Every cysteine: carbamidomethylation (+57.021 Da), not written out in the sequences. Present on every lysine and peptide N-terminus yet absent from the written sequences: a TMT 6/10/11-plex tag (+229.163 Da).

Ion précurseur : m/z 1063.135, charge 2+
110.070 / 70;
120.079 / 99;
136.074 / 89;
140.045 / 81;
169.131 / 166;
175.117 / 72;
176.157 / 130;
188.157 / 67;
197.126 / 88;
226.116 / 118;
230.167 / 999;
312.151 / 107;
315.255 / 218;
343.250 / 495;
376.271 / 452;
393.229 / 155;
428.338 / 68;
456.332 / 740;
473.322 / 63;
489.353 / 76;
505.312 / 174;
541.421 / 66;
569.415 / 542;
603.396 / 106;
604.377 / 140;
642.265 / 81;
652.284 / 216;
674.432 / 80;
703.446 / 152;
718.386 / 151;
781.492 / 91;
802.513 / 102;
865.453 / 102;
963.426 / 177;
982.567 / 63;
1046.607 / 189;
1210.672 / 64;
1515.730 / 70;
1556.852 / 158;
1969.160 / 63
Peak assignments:
376.271,y1+
505.312,y2+
604.377,y3+
703.446,y4+
802.513,y5+
1556.852,y12+
343.250,b1+
456.332,b2+
569.415,b3+
781.492,b5+
982.567,b7+
1210.672,b9+
315.255,a1+
428.338,a2+
541.421,a3+
642.265,internal PDNSVE
230.167,whole tag
Best candidate: ILLPDNSVEIVVVEK (strong)
Theoretical neutral mass: 2124.2812 Da
Intensity explained: 65%
Cleavages seen: 11 of 14
From protein: Sorting nexin-27 (NEMVEDRAFT_v1g85927, A7RLS4)
Protein's organism: Nematostella vectensis

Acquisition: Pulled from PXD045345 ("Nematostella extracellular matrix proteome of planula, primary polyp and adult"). Biological source: Nematostella vectensis. Sample conditions: material: decellularized mesoglea (extracellular matrix). enzyme=trypsin. Note that the instrument was Q Exactive.